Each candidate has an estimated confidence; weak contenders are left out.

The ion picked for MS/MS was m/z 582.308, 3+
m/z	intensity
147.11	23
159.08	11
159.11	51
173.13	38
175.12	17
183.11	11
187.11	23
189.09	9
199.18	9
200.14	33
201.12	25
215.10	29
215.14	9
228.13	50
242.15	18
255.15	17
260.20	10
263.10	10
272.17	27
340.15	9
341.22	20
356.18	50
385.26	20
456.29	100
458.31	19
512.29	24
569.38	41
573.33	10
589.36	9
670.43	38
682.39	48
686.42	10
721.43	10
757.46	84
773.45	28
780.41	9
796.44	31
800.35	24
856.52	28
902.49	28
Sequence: VDADTTGASAVSTLALPR (0.99)
Modifications: none | Chemical formula: C73H125N21O28 | Explained intensity: 45% | Bonds covered: 9 of 17 | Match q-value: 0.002 | Taxon: Bdellovibrio bacteriovorus
Identified fragments: 175.12 [y1]; 272.17 [y2]; 385.26 [y3]; 456.29 [y4]; 569.38 [y5]; 670.43 [y6]; 757.46 [y7]; 856.52 [y8]; 215.10 [b2]; 255.15 [y2-NH3]; 800.35 [b9-H2O]; 187.11 [a2]; 159.08 [int(TG)]; 189.09 [int(ST)]; 215.14 [int(TL)]

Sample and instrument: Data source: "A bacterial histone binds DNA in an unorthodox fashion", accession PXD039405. The sample: organism: Bdellovibrio bacteriovorus; material: cells; extract: whole cell extract; method: Q Exactive, HCD, 120 min gradient. For digestion, trypsin was used. How were the ions fragmented? By HCD.